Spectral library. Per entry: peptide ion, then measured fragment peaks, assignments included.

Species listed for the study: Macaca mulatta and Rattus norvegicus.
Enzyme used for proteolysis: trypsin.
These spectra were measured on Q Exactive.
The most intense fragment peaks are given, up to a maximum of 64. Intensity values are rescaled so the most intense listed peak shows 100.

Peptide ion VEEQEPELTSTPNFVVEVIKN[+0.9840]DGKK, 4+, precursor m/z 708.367
199.1074 <15.1%> [internal-TP] 201.1229 <52.8%> [a(2)] 211.1440 <17.6%> 212.1026 <30.5%> [internal-PN] 227.1019 <44.8%> [internal-EP]
229.1179 <47.7%> [b(2)] 240.0967 <27.7%> [internal-EQ-H2O] 241.0807 <16.4%> 243.1078 <13.1%> 258.1080 <27.0%> [internal-EQ]
326.1699 <14.1%> 332.2285 <22.4%> [y(3)] 340.1867 <20.3%> [internal-PEL] 358.1611 <13.4%> [b(3)] 359.1707 <37.1%> [internal-PNF]
369.1407 <21.8%> [internal-EEQ-H2O] 387.1493 <15.4%> [internal-EEQ] 413.2076 <13.8%> 423.2227 <14.1%> 447.2565 <15.4%> [y(4)]
458.2384 <26.0%> [internal-PNFV] 483.2908 <16.1%> 486.2195 <12.0%> [b(4)] 529.9641 <15.8%> [y(14)^3+] 544.2678 <13.1%> [y(5)-H2O]
557.3053 <15.2%> [y(10)-NH3^2+] 562.2833 <15.1%> [y(5)] 563.2941 <12.4%> 568.0173 <13.0%> 615.2579 <46.3%> [b(5)]
689.3937 <15.3%> 690.3761 <15.3%> [y(6)] 715.3994 <30.3%> 739.9133 <15.9%> 745.9142 <13.9%> [y(13)^2+]
746.4067 <12.5%> 782.4217 <28.9%> [y(21)^3+] 785.4314 <14.9%> [y(14)-H2O^2+] 793.9495 <24.6%> 794.4396 <100.0%> [y(14)^2+]
803.4654 <16.7%> [y(7)] 840.4525 <18.5%> 841.3381 <33.6%> 842.3588 <21.7%> 844.9609 <14.1%> [y(15)^2+]
845.4770 <17.5%> 853.3680 <13.1%> 861.9578 <14.1%> 883.9720 <14.7%> 885.4785 <12.3%>
887.9678 <12.0%> 888.4774 <26.3%> [y(16)^2+] 898.4808 <15.5%> 902.5371 <17.5%> [y(8)] 926.5132 <15.3%>
939.0060 <17.4%> [y(17)^2+] 952.4328 <34.8%> 954.4409 <18.7%> [b(8)] 955.4674 <12.4%> 964.5190 <14.0%>
1031.5743 <33.2%> [y(9)] 1130.6448 <45.2%> [y(10)] 1229.7122 <27.5%> [y(11)] 1376.7775 <12.3%> [y(12)]
P(correct): 0.99

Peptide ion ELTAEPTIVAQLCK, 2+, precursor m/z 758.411
110.0714 <11.7%> 112.1121 <10.2%> 120.0806 <20.1%> 129.1021 <44.2%> [y(1)-H2O] 130.0864 <10.8%> [y(1)-NH3]
136.0753 <23.0%> 147.1123 <20.3%> [y(1)] 155.0809 <13.5%> 155.1537 <5.3%> 173.0917 <18.8%>
173.1281 <10.8%> 175.1186 <7.5%> 183.0760 <8.5%> 183.1487 <51.3%> 197.1280 <5.2%>
199.1076 <8.3%> 201.0880 <9.7%> 201.1232 <8.2%> 211.1435 <100.0%> 212.1018 <5.4%>
213.0862 <6.5%> 215.1385 <22.7%> [a(2)] 225.1221 <5.8%> [b(2)-H2O] 227.1015 <5.2%> 233.1278 <5.1%>
240.1336 <6.4%> 243.1323 <11.0%> [b(2)] 249.1577 <10.0%> 258.1449 <10.1%> 259.1797 <7.3%>
261.1227 <5.6%> 276.1557 <7.9%> 277.1548 <5.3%> 284.1238 <5.5%> [internal-TAE-H2O] 287.1736 <5.8%>
302.1332 <6.6%> [internal-TAE] 308.1597 <10.6%> 326.1709 <23.4%> [b(3)-H2O] 351.2024 <5.4%> 374.2061 <58.4%>
379.1978 <5.9%> 387.1873 <5.8%> 397.2069 <15.6%> [b(4)-H2O] 491.2639 <6.2%> [y(4)] 508.2403 <5.4%>
518.2817 <8.4%> 562.2984 <12.0%> [y(5)] 589.3196 <8.4%> 639.3315 <5.6%> 661.3676 <9.9%> [y(6)]
702.4012 <11.2%> 740.9459 <5.5%> 749.9482 <7.4%> 817.4129 <5.3%> 908.4398 <5.4%>
914.4797 <45.0%> 916.4712 <6.6%> 972.5526 <57.2%> [y(9)] 1028.5204 <21.6%> 1029.5386 <11.4%>
1101.5875 <7.9%> [y(10)] 1141.6133 <10.6%> 1172.6237 <6.4%> [y(11)] 1304.6710 <11.4%>
P(correct): 0.99